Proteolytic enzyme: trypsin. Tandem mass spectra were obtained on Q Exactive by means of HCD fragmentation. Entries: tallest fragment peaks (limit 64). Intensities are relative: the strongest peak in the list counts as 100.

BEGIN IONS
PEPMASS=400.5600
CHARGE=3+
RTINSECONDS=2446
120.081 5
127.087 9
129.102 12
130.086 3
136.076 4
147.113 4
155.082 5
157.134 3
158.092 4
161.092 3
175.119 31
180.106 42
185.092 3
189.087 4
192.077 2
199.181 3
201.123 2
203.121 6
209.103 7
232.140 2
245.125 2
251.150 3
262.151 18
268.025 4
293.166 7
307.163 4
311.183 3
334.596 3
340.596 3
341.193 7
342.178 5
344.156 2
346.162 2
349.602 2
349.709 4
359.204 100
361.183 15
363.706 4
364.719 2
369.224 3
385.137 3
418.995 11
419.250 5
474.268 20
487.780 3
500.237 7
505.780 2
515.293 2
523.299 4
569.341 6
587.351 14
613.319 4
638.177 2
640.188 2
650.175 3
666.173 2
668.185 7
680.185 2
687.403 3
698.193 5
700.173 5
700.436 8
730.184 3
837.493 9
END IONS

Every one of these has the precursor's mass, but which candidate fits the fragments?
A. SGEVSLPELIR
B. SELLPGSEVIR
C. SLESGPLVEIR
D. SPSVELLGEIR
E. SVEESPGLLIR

SPSVELLGEIR, listed as D.

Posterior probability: 98%
Fragment matches:
| m/z | ion |
|---|---|
| 175.119 | y(1) |
| 474.268 | y(4) |
| 587.351 | y(5) |
| 700.436 | y(6) |
| 185.092 | b(2) |
| 500.237 | b(5) |
| 613.319 | b(6) |
| 158.092 | y(1)-NH3 |
| 569.341 | y(5)-H2O |